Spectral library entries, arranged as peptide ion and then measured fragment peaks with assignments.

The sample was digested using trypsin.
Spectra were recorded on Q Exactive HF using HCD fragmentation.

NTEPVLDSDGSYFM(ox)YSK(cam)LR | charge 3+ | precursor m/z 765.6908
(102.06 381) imm. E
(111.06 72)
(120.08 249) imm. F
(126.06 54)
(129.07 80)
(136.08 326) imm. Y
(143.08 192)
(153.07 55)
(169.13 919) int. PV-CO
(171.08 204)
(172.07 65)
(175.12 283) y1
(177.10 128)
(181.06 160)
(181.10 56)
(185.16 91)
(188.10 354) a2
(197.13 745) int. PV
(198.09 538) b2-H2O
(199.07 419) b2-NH3
(213.09 60)
(216.10 999) b2
(229.12 74) int. LD
(242.08 91)
(263.14 57)
(268.09 110)
(280.17 92)
(288.20 131) y2
(299.14 87)
(301.11 91)
(310.21 145) int. PVL
(327.13 338) b3-H2O
(328.11 60)
(345.14 140) b3
(425.24 216) int. PVLD
(473.32 97) y3
(560.35 255) y4
(627.29 65) int. PVLDSD
(662.82 70) y10^2
(723.42 310) y5
(763.85 72) y12^2
(806.45 188) y6-CH4SO
(821.37 108) y13^2
(845.90 66) y14-CH4SO^2
(870.45 152) y6
(877.90 115) y14^2
(943.97 118) y16-CH4SO^2
(953.52 213) y7-CH4SO
(975.97 139) y16^2
(976.47 199) y16^2 isotope
(1017.52 191) y7
(1057.48 58)
(1116.59 98) y8-CH4SO
(1180.58 95) y8
(1203.60 50)
(1260.63 148) y10-CH4SO
(1324.63 104) y10
(1375.68 63)
(1462.70 81) y12-CH4SO
(1463.68 52)
(1526.71 68)
(1577.72 61) y13-CH4SO
(1641.71 70) y13
(1690.81 51) y14-CH4SO
ID confidence: highly likely

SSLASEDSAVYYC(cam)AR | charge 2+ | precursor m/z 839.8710
(102.06 141) imm. E
(116.07 256)
(129.07 109)
(129.10 417)
(130.09 159)
(136.08 383) imm. Y
(143.08 195)
(147.11 144)
(157.06 150) b2-H2O
(158.09 136) y1-NH3
(159.08 125) int. AS
(161.09 157)
(175.07 142) b2
(175.12 516) y1
(183.11 104) int. SL-H2O
(185.13 101) int. LA
(189.09 155) int. SE-CO
(189.97 105)
(193.10 181)
(197.13 136)
(201.12 148) int. SL
(215.14 218)
(216.10 207)
(217.08 114) int. SE
(225.12 106)
(232.14 425)
(243.13 202)
(246.16 105) y2
(260.24 105)
(270.14 999) b3-H2O
(272.16 104) int. SLA
(288.16 547) b3
(306.18 297)
(334.18 222)
(341.18 132) b4-H2O
(359.19 126) b4
(383.19 116)
(406.19 169) y3
(410.21 119)
(417.35 107)
(506.26 170)
(527.02 125)
(569.25 176) y4
(730.37 184)
(732.31 421) y5
(778.34 145)
(822.52 149)
(831.38 112) y6
(902.42 273) y7
(939.48 258)
(939.98 328)
(989.45 442) y8
(1012.00 219)
(1103.70 113)
(1104.48 637) y9
(1113.03 295)
(1233.51 277) y10
(1320.56 459) y11
(1388.35 135)
(1391.58 198) y12
(1468.92 114)
ID confidence: almost certain